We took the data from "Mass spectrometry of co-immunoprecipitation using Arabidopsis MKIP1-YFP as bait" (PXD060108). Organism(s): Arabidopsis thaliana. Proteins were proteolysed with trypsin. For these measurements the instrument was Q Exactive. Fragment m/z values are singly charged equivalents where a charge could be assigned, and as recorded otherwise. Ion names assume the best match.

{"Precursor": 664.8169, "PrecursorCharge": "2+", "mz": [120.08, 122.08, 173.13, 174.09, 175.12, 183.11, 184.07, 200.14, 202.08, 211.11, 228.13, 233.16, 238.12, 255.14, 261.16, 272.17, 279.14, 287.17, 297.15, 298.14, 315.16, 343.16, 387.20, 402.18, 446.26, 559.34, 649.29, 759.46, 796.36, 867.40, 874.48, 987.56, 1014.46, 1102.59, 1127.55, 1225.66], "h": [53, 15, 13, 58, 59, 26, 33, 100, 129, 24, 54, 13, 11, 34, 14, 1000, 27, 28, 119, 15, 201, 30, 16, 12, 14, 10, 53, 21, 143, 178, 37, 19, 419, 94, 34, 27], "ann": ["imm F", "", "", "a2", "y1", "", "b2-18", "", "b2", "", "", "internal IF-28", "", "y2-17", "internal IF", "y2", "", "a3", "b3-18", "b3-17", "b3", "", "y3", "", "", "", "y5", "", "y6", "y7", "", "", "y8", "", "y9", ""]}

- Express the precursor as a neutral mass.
  It is 1327.619 Da, since (m/z − 1.00728) × 2 gives that value.

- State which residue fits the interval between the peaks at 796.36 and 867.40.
  The difference is 71.04, which corresponds to alanine (A), residue mass 71.04.

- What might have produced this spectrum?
  NSIFAFFDDPR
ID confidence: 99%

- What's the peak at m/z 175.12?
  mz=175.12; ion=y1; description=the last residue (R), charge 1+